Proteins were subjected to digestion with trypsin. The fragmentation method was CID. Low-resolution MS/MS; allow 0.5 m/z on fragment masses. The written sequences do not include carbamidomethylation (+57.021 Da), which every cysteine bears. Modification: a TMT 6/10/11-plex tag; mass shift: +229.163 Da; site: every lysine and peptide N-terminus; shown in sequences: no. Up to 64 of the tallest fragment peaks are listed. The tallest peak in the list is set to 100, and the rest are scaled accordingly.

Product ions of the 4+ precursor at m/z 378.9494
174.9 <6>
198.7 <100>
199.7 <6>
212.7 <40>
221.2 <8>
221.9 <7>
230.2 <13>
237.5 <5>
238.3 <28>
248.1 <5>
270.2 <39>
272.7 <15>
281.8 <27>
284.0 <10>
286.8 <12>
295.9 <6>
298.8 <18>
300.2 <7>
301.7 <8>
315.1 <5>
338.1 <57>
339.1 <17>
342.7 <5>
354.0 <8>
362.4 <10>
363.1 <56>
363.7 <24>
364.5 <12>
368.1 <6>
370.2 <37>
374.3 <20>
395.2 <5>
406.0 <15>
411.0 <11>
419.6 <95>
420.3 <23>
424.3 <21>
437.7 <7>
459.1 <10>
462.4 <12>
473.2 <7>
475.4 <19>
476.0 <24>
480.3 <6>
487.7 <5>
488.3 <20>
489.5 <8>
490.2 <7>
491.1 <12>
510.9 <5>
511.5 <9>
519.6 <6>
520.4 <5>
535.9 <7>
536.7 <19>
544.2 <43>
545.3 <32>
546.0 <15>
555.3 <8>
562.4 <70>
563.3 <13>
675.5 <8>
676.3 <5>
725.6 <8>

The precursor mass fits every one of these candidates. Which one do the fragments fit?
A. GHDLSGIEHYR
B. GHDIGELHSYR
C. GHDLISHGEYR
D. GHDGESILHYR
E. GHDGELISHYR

Result: E, GHDGELISHYR. The counts of b and y ions that match are 13 for A, 14 for B, 11 for C, 17 for D and 22 for E.

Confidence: high, 99%
Peak labels:
419.6: b6++
562.4: y4
338.1: y2 or y5++
363.1: b5++
212.7: b2++
270.2: b3++
238.3: y3++
281.8: y4++
424.3: b2
475.4: y3
298.8: b4++
563.3: y4 13C
411.0: b6-H2O++
725.6: b5
675.5: y5